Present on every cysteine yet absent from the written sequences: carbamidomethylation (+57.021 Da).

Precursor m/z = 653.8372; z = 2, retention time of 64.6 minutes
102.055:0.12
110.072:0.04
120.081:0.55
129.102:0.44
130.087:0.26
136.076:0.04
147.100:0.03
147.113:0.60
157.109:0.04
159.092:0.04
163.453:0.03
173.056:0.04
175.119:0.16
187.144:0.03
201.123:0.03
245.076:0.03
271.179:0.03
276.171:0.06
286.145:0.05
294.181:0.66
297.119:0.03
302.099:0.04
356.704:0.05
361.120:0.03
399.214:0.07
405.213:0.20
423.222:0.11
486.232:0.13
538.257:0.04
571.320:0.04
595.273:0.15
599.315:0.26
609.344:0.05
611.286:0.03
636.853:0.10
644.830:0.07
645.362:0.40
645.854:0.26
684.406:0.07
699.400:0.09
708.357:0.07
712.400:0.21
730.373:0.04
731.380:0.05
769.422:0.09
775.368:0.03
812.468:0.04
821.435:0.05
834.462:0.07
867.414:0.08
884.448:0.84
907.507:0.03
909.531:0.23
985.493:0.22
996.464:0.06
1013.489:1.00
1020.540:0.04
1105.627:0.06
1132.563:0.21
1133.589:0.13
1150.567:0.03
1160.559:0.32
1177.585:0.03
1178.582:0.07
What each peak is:
102.055,Imm-E
120.081,Imm-F
129.102,y1-H2O
130.087,y1-NH3
147.113,y1
173.056,GD internal
245.076,DE internal
276.171,y2-H2O
294.181,y2
302.099,GDE internal
356.704,b6++
405.213,y3-H2O
423.222,y3
486.232,b4
538.257,y4
571.320,a5
595.273,y5
599.315,b5
644.830,precursor-H2O++
684.406,a6
708.357,y6
712.400,b6
769.422,b7
821.435,y7
867.414,b8-NH3
884.448,b8
985.493,a9
996.464,b9-NH3
1013.489,b9
1132.563,y10-H2O
1150.567,y10
1160.559,b10
Proposed peptide: REAEILGDEFK
Chance of being right: 0.99
Modifications: none | Mass error: +2.6 ppm | Share of listed intensity explained: 75% | Bonds covered: 8 of 10 | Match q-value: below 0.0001 | Measured neutral mass: 1305.660 Da

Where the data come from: The protease here was trypsin. The technique used to fragment the peptides was HCD.